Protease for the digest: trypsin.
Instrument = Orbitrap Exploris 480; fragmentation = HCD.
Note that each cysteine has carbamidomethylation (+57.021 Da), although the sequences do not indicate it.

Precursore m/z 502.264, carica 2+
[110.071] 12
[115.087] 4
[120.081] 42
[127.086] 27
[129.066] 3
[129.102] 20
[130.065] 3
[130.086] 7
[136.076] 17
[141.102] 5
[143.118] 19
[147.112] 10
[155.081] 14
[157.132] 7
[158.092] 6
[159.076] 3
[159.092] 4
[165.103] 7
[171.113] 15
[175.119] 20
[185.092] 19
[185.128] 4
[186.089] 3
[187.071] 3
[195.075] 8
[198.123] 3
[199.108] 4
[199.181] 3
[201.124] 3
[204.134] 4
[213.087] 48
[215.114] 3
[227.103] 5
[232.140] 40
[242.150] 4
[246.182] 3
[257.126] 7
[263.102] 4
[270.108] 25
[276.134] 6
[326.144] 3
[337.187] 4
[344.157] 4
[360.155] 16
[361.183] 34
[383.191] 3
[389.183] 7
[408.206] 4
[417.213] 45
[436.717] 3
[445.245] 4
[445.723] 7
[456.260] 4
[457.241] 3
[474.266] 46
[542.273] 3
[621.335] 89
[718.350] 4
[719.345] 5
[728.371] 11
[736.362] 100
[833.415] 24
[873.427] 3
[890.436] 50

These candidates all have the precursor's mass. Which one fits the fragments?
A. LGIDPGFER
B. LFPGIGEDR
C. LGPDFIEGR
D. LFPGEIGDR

(C)

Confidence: 0.99
Ion assignments: 175.119 = y1 | 232.140 = y2 | 361.183 = y3 | 474.266 = y4 | 621.335 = y5 | 736.362 = y6 | 833.415 = y7 | 417.213 = y7^2+ | 890.436 = y8 | 445.723 = y8^2+ | 171.113 = b2 | 383.191 = b4 | 158.092 = y1-17 | 215.114 = y2-17 | 344.157 = y3-17 | 456.260 = y4-18 | 457.241 = y4-17 | 718.350 = y6-18 | 408.206 = y7-18^2+ | 436.717 = y8-18^2+ | 143.118 = a2 | 127.086 = internal-GP-28 | 155.081 = internal-GP | 159.076 = internal-EG-28 | 185.092 = internal-PD-28 | 187.071 = internal-EG | 213.087 = internal-PD | 263.102 = internal-DF | 270.108 = internal-GPD | 360.155 = internal-PDF | 120.081 = imm F